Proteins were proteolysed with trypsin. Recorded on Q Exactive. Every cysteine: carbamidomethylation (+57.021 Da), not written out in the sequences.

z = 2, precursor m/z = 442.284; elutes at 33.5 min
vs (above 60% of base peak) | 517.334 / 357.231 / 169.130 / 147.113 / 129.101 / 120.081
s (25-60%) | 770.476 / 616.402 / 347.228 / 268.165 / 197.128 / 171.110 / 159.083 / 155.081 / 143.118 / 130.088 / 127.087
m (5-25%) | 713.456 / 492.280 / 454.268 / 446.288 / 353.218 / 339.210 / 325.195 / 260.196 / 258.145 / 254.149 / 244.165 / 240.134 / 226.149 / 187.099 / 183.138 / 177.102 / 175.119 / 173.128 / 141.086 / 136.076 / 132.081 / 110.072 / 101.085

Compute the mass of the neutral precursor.
Result 882.553 Da; calc: (m/z − 1.00728) × 2.

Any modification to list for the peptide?
Modifications to report: none.

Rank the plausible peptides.
LGPVAVSIK 99%

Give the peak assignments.
127.087 -> int(GP-CO); 129.101 -> y1-H2O+; 130.088 -> y1-NH3+; 143.118 -> a2+; 147.113 -> y1+; 155.081 -> int(GP); 197.128 -> int(PV); 240.134 -> int(AVS-H2O); 254.149 -> int(GPV); 258.145 -> int(AVS); 260.196 -> y2+; 268.165 -> b3+; 347.228 -> y3+; 357.231 -> y7++; 454.268 -> int(PVAVS); 517.334 -> y5+; 616.402 -> y6+; 713.456 -> y7+; 770.476 -> y8+